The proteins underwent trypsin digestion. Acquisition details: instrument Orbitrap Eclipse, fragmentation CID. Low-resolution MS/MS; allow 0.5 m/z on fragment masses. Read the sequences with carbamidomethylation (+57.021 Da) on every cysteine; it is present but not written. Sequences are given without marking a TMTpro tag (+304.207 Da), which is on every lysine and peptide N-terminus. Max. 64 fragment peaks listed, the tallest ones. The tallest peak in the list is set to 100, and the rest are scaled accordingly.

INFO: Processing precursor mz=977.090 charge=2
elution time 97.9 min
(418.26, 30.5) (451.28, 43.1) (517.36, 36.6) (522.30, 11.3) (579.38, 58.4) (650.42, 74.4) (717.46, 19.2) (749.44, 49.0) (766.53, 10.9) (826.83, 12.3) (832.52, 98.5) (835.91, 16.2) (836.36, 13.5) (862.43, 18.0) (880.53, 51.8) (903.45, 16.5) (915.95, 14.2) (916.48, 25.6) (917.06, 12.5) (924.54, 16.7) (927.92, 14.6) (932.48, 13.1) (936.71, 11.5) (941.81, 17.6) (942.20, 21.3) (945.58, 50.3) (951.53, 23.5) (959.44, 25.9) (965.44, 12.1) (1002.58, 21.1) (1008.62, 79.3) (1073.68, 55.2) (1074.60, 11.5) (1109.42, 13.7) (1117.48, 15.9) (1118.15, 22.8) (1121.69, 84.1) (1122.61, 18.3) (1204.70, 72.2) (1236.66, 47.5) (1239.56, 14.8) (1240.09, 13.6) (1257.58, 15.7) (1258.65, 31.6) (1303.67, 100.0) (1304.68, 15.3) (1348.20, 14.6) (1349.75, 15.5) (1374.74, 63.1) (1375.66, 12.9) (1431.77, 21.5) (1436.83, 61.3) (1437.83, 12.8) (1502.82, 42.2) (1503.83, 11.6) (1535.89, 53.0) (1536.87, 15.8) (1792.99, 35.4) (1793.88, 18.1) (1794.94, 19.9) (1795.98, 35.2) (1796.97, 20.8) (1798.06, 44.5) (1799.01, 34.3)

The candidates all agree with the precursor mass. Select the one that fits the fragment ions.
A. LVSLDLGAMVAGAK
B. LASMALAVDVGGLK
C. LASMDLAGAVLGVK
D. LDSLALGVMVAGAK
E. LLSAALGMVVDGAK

LVSLDLGAMVAGAK (A). Totals of matched b and y ions: 25 for A, 4 for B, 4 for C, 14 for D and 8 for E.

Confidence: confident
Assignments:
b1: 418.26
y1: 451.28
b2: 517.36
y2: 522.30
y3: 579.38
y4: 650.42
b4: 717.46
y5: 749.44
b5: 832.52
y6-H2O: 862.43
y6: 880.53
b6: 945.58
y7: 951.53
b7: 1002.58
y8: 1008.62
b8: 1073.68
b8 isotope: 1074.60
y9: 1121.69
y9 isotope: 1122.61
b9: 1204.70
y10: 1236.66
b10: 1303.67
b10 isotope: 1304.68
y11: 1349.75
b11: 1374.74
b11 isotope: 1375.66
b12: 1431.77
y12: 1436.83
y12 isotope: 1437.83
b13: 1502.82
b13 isotope: 1503.83
y13: 1535.89
y13 isotope: 1536.87